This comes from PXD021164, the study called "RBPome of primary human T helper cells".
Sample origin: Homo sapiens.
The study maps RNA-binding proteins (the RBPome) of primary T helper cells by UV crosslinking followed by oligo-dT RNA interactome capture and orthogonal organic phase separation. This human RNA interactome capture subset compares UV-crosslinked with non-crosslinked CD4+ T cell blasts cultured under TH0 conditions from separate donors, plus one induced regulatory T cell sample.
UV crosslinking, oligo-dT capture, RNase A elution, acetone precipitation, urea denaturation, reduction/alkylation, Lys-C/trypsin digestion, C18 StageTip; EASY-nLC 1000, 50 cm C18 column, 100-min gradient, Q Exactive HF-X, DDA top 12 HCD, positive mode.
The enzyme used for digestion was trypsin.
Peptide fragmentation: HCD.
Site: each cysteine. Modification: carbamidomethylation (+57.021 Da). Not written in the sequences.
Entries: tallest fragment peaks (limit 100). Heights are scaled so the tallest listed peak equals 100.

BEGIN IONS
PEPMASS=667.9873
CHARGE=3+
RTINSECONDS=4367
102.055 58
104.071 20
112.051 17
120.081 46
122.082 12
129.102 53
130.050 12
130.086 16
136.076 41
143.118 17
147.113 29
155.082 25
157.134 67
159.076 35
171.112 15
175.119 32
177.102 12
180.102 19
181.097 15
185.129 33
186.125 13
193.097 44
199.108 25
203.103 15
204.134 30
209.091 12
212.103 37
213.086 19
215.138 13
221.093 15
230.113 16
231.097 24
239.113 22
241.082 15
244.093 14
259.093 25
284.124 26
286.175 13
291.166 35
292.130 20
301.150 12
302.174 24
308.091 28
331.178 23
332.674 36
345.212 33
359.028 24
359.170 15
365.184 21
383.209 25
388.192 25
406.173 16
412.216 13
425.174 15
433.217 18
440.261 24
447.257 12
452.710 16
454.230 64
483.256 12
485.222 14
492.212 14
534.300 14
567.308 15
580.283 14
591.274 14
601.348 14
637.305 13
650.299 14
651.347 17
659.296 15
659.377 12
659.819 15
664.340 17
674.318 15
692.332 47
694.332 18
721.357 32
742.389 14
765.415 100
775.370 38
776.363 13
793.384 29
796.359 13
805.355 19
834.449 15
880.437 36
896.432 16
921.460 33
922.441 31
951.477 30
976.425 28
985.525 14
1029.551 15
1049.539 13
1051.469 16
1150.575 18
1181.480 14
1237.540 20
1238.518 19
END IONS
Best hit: THSVN[Ammonia-loss]GITEEADPTIYSGK 70%
Observed mass: 2000.940 Da
Explained peaks: E immonium = 102.055, y1-H2O = 129.102, y1-NH3 = 130.086, Y immonium = 136.076, y1 = 147.113, y2-H2O = 186.125, y2 = 204.134, b2 = 239.113, internal SVN[Ammonia-loss] = 284.124, y3 = 291.166, y7++ = 383.209, b8-H2O++ = 388.192, b9-H2O++ = 452.710, y4 = 454.230, y5 = 567.308, a7 = 664.340, b7-H2O = 674.318, b7 = 692.332, y7 = 765.415, b8-H2O = 775.370, b8-NH3 = 776.363, b8 = 793.384, y8 = 880.437, y9 = 951.477, b10 = 1051.469, b12 = 1237.540